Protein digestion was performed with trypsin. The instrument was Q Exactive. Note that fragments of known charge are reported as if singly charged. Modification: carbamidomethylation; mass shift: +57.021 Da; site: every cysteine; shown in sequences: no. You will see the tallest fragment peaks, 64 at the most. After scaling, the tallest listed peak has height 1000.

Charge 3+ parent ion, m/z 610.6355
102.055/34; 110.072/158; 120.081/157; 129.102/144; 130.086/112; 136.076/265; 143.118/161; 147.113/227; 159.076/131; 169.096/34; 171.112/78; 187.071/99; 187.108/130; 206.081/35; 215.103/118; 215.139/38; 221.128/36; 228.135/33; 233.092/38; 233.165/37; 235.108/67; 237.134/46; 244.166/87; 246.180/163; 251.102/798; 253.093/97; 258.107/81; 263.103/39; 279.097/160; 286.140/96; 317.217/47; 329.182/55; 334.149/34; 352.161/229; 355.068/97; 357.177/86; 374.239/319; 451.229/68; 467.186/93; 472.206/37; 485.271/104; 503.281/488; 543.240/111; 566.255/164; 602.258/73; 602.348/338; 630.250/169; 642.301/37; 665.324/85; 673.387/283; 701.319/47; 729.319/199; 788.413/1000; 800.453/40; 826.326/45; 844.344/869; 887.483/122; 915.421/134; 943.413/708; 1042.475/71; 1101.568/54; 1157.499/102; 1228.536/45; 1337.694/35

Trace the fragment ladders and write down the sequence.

The precursor at m/z 610.6355, charge 3+, has a neutral mass of 1828.885 Da.

y ions, from the C-terminus, starting at water plus a proton (19.018):
y1 147.113: +128.095 = K
y2 246.180: +99.067 = V
y3 317.217: +71.037 = A
y4 374.239: +57.022 = G
y5 503.281: +129.042 = E
y6 602.348: +99.067 = V
y7 673.387: +71.039 = A
y8 788.413: +115.026 = D
y9 887.483: +99.070 = V
y11 1101.568: +214.085 = a gap that could be D + V
y13 1337.694: +236.126 = a gap that could be H + V
Gap from the last y ion to MH+: 492.20 = an unassigned stretch

In the b series, reading runs from the N-terminus and begins at a proton (1.007):
b2 279.097: +278.090 = a gap that could be D + Y, or F + M, or M + M(+15.99)
b? 630.250: +351.153 = an unassigned stretch
b? 729.319: +99.069 = V
b? 844.344: +115.025 = D
b? 943.413: +99.069 = V
b? 1042.475: +99.062 = V
b? 1157.499: +115.024 = D
b? 1228.536: +71.037 = A

Across the two ladders, b 279.097 to the complement of y 1337.694: 214.11 = a gap that could be D + V
Across the two ladders, b 630.250 to the complement of y 1337.694: 137.04 = H

That gives <278.090><214.11>HVDVVDAVEGAVK; these steps do not settle the rest.

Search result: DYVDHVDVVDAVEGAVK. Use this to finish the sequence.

278.090: DY, 278.090 by calculation
214.11: VD, 214.095 by calculation
Peptide mass: 1828.884 Da (calculated).

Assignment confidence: 99%
Assigned peaks:
  147.113 y_1+
  246.180 y_2+
  317.217 y_3+
  374.239 y_4+
  503.281 y_5+
  602.348 y_6+
  673.387 y_7+
  788.413 y_8+
  887.483 y_9+
  1101.568 y_11+
  1337.694 y_13+
  279.097 b_2+
  630.250 b_5+
  729.319 b_6+
  844.344 b_7+
  943.413 b_8+
  472.206 b_8++
  1042.475 b_9+
  1157.499 b_10+
  1228.536 b_11+
  129.102 y_1-H2O+
  130.086 y_1-NH3+
  485.271 y_5-H2O+
  826.326 b_7-H2O+
  251.102 a_2+
  602.258 a_5+
  701.319 a_6+
  915.421 a_8+
  143.118 int(AV-CO)
  159.076 int(DA-CO)
  171.112 int(AV)
  187.071 int(DA)
  187.108 int(VD-CO)
  215.103 int(VD)
  228.135 int(GAV)
  237.134 int(HV)
  253.093 int(DH)
  258.107 int(EGA)
  286.140 int(VDA)
  352.161 int(VDH)
  357.177 int(AVEG)
  451.229 int(VDHV)
  467.186 int(DHVD)
  102.055 imm(E)
  110.072 imm(H)
  136.076 imm(Y)